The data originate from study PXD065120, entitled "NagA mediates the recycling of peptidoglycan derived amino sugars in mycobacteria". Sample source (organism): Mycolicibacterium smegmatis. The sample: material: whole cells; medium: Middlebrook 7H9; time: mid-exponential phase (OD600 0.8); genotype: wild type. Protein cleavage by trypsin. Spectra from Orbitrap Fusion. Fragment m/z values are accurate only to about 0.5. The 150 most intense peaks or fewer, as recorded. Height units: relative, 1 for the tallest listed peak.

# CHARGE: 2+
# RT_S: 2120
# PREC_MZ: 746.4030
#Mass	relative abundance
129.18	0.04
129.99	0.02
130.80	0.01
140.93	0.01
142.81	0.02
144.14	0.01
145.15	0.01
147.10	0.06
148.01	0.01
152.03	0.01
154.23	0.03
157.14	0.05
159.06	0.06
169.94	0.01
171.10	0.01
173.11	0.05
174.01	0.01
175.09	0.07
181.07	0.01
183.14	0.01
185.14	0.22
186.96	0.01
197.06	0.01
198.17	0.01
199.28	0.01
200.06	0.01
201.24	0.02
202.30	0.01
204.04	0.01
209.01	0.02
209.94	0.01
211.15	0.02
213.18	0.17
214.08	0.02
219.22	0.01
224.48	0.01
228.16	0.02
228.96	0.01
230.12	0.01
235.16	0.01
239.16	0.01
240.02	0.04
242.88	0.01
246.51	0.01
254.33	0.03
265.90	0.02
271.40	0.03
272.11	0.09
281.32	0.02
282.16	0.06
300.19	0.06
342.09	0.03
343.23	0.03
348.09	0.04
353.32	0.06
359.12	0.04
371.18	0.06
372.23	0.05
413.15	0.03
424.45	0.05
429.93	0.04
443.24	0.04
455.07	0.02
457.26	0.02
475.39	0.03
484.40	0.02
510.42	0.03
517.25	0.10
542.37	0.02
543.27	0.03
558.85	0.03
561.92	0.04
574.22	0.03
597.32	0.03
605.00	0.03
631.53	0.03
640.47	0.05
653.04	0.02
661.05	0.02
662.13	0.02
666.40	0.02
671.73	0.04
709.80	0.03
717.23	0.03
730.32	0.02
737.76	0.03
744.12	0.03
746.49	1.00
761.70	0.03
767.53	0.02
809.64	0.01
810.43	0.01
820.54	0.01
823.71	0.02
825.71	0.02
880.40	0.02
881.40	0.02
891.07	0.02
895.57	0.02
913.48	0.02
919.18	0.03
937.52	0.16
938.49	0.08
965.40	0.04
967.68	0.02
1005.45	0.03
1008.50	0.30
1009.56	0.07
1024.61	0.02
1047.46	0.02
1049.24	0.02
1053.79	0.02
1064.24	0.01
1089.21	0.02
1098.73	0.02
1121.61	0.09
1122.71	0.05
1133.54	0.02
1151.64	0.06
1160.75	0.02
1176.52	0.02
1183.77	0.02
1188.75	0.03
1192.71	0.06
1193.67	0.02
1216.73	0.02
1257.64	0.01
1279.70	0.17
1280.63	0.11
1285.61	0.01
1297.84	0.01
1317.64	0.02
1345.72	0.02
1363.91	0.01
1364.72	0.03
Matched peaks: y1-H2O+ at 129.18, y1+ at 147.10, a2+ at 185.14, b2+ at 213.18, a3+ at 272.11, b3-H2O+ at 282.16, b3+ at 300.19, a4+ at 343.23, b4-H2O+ at 353.32, b4+ at 371.18, b5+ at 484.40, y12++ at 640.47, y7+ at 880.40, y8+ at 937.52, y8+ isotope at 938.49, y9+ at 1008.50, y9+ isotope at 1009.56, y10+ at 1121.61, y10+ isotope at 1122.71, y11+ at 1192.71, y11+ isotope at 1193.67, b12+ at 1216.73, y12+ at 1279.70, y12+ isotope at 1280.63, b13+ at 1345.72
Top hit: LVSAIAGGRPMYEK
Estimated confidence: high
Modifications: none
Molecular formula: C66H110N18O19S
Precursor mass error: -0.1 ppm
Intensity explained: 37%
Bond coverage: 8 of 13
Order not shown by the fragments: L1-V2, G8-Y12